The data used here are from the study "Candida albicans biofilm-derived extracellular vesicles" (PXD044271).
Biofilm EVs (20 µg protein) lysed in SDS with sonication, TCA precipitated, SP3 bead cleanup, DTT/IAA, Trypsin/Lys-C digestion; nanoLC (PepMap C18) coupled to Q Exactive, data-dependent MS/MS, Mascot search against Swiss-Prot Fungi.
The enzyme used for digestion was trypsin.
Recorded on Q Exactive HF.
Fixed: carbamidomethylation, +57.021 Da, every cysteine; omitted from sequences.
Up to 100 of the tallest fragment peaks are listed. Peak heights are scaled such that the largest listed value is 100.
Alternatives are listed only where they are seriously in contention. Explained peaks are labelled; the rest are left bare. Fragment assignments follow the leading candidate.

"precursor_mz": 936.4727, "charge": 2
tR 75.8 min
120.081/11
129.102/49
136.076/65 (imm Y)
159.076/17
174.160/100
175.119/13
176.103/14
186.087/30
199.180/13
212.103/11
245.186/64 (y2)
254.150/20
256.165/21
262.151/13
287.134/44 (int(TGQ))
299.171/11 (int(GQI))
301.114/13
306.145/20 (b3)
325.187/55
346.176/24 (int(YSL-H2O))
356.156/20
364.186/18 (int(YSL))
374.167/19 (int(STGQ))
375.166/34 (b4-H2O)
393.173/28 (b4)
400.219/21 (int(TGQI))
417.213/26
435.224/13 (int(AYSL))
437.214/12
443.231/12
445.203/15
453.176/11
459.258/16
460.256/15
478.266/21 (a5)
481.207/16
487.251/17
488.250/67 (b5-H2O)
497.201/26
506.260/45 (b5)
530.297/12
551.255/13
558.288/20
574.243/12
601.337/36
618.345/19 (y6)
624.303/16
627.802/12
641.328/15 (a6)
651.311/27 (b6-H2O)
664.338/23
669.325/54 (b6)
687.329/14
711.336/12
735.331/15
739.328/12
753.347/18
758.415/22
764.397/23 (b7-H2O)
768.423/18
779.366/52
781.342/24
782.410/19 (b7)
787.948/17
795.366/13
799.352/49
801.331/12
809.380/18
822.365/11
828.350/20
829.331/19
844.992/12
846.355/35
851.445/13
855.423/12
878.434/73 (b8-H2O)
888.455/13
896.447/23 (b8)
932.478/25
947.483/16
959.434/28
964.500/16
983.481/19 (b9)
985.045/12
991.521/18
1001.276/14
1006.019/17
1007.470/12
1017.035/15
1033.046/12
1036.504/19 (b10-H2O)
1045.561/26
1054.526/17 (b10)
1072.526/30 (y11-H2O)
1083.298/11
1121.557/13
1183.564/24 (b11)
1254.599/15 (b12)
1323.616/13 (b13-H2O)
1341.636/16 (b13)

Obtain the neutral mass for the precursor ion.
The calculation (m/z − 1.00728) × 2 returns 1870.931 Da.

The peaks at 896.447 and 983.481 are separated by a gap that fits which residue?
The gap comes to 87.034. The residue that fits is serine (S), residue mass 87.032.

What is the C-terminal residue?
L/I (leucine or isoleucine).

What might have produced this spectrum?
AAYSLYLNSAEASTGQII [99%]

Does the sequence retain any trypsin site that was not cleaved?
No missed cleavages.

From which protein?
Secreted aspartic protease 5 (SAP5, P43094), residues 230 to 247.